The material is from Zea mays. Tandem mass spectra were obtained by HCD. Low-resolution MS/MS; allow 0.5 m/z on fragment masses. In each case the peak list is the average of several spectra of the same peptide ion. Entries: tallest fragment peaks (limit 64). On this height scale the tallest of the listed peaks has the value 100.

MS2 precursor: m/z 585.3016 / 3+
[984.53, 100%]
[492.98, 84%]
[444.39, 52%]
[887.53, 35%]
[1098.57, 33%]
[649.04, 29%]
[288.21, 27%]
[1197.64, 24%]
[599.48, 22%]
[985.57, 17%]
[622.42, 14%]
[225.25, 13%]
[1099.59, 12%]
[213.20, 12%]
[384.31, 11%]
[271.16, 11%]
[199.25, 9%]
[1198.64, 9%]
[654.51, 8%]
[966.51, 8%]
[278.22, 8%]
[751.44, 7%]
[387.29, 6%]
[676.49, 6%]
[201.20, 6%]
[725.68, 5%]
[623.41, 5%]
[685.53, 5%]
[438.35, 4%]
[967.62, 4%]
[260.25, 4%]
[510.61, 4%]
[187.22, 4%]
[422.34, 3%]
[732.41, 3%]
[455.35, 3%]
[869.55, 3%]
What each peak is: y2 278.22 | y5 622.42 | y7 887.53 | y7(2+) 444.39 | y8 984.53 | y8(2+) 492.98 | y9 1098.57 | y10 1197.64 | y10(2+) 599.48 | y11(2+) 649.04 | b3 288.21 | b4 387.29 | y6-H2O 732.41 | y7-H2O 869.55 | y8-H2O 966.51 | b3-NH3 271.16 | y5+i 623.41 | y8-H2O+i 967.62 | y8+i 985.57 | y9+i 1099.59 | y10+i 1198.64
Top hit: SSLVAVVNPHQENTMK, 99%
Modifications: none
Molecular formula: C74H124N22O25S
Stretches of unproven order: S1-L3, H10-Q11, E12-T14, M15-K16